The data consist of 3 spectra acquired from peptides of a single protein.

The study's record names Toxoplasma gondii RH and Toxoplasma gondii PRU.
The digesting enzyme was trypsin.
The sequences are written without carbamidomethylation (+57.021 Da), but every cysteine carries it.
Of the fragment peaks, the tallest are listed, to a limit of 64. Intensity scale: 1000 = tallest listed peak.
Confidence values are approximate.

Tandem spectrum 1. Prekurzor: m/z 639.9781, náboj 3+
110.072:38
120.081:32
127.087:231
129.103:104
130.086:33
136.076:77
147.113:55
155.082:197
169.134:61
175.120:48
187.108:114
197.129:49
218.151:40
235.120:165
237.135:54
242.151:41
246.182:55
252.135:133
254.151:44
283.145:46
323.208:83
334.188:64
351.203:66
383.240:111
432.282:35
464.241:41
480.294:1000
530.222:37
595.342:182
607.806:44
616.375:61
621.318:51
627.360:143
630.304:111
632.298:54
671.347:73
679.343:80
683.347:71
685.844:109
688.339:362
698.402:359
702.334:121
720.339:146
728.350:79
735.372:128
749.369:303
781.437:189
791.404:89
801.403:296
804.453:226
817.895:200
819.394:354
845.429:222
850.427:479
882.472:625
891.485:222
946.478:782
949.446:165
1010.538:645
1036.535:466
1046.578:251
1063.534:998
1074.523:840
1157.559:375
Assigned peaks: 147.113 y1 +K, 246.182 y2 +V, 383.240 y3 +H, 480.294 y4 +P, 627.360 y5 +F, 698.402 y6 +A, 845.429 y7 +M(ox), 946.478 y8 +T, 155.082 b2 +GP, 252.135 b3 +P, 351.203 b4 +V, 129.103 y1-H2O, 130.086 y1-NH3, 781.437 y7-CH4SO, 1010.538 y10-CH4SO, 679.343 b8-H2O, 127.087 a2, 323.208 a4, 254.151 internal PVG, 334.188 internal PHV, 110.072 immonium H, 120.081 immonium F
Proposed peptide: GPPVGSTTM(ox)GATM(ox)AFPHVK
P(correct): 99%

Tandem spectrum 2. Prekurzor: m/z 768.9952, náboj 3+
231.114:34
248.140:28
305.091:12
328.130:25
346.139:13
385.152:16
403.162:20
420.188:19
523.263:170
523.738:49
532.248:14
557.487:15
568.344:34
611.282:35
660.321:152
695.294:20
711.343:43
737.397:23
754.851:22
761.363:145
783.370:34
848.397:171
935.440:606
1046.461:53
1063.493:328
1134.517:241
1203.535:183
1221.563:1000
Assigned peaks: 523.263 y4, 660.321 y5 +H, 761.363 y6 +T, 848.397 y7 +S, 935.440 y8 +S, 1063.493 y9 +Q, 532.248 y9^2, 1134.517 y10 +A, 1221.563 y11 +S, 611.282 y11^2, 711.343 y13^2 +SI, 754.851 y14^2 +S, 783.370 y15^2 +G, 420.188 b4, 1046.461 y9-NH3, 523.738 y9-NH3^2, 346.139 b3-NH3, 403.162 b4-NH3, 248.140 a2, 305.091 internal SGC
Proposed peptide: QFSGCCGSSISAQSSTHGQYR
P(correct): 99%

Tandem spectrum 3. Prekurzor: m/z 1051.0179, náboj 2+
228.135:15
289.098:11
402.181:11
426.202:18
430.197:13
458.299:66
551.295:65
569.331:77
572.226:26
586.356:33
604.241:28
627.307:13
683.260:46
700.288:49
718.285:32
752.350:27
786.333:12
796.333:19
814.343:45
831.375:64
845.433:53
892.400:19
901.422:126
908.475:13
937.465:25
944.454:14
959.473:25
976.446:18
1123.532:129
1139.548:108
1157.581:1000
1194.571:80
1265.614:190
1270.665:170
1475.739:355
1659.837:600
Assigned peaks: 458.299 y4, 586.356 y5 +Q, 845.433 y8 +SGD, 959.473 y9 +N, 1157.581 y11 +PT, 1270.665 y12 +L, 937.465 y17^2, 228.135 b2 +NL, 430.197 b4 +DS, 718.285 b6 +CQ, 831.375 b7 +L, 944.454 b8 +L, 569.331 y5-NH3, 814.343 b7-NH3, 289.098 internal CQ, 402.181 internal CQL
Proposed peptide: NLDSCQLLPTNSGDQPTLK
P(correct): 99%

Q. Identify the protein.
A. AP2 domain transcription factor AP2VIIa-9 (BN1205_089180, V4ZG38, Toxoplasma gondii).

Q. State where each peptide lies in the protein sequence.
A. QFSGCCGSSISAQSSTHGQYR (7-27), NLDSCQLLPTNSGDQPTLK (280-298), GPPVGSTTMGATMAFPHVK (751-769).

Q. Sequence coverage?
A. Sequence coverage is 5% (59 of 1271 residues).